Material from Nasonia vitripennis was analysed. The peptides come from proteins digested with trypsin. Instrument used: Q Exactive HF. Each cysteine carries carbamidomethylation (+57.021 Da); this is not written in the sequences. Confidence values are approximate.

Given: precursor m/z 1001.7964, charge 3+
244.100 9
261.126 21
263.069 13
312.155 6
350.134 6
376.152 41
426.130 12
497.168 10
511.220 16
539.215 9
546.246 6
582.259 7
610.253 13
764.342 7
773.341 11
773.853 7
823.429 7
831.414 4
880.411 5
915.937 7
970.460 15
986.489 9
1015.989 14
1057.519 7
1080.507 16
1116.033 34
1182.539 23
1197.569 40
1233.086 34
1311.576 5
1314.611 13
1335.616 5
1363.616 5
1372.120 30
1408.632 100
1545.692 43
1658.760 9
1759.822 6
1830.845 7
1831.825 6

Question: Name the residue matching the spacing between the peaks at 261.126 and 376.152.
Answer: The step is 115.026; aspartate (D) has residue mass 115.027 and matches it.

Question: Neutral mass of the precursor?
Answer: 3002.367 Da, where the mass equals 3 times (m/z − 1.00728).

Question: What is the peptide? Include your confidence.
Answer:
- LM[Oxidation]DYAYAESLATIHPEPDNYEEFIR (0.99)

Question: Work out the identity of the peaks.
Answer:
m/z 970.460: y7
m/z 1182.539: y9
m/z 1311.576: y10
m/z 1408.632: y11
m/z 1545.692: y12
m/z 773.341: y12^2
m/z 1658.760: y13
m/z 1759.822: y14
m/z 880.411: y14^2
m/z 1830.845: y15
m/z 915.937: y15^2
m/z 1015.989: y17^2
m/z 1080.507: y18^2
m/z 1116.033: y19^2
m/z 1197.569: y20^2
m/z 1233.086: y21^2
m/z 1314.611: y22^2
m/z 1372.120: y23^2
m/z 261.126: b2
m/z 376.152: b3
m/z 539.215: b4
m/z 610.253: b5
m/z 764.342: y12-18^2
m/z 1363.616: y23-17^2
m/z 312.155: b3-64
m/z 511.220: a4
m/z 582.259: a5
m/z 263.069: internal-M[Oxidation]D
m/z 350.134: internal-DYA
m/z 426.130: internal-M[Oxidation]DY
m/z 497.168: internal-M[Oxidation]DYA

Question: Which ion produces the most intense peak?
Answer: The ion y11 gives the peak at m/z 1408.632; it corresponds to the last 11 residues (PEPDNYEEFIR), charge 1+.

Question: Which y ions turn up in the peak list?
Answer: y7, y9, y10, y11, y12, y13, y14, y15, y17, y18, y19, y20, y21, y22 and y23.

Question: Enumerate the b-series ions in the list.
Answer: b2, b3, b4 and b5.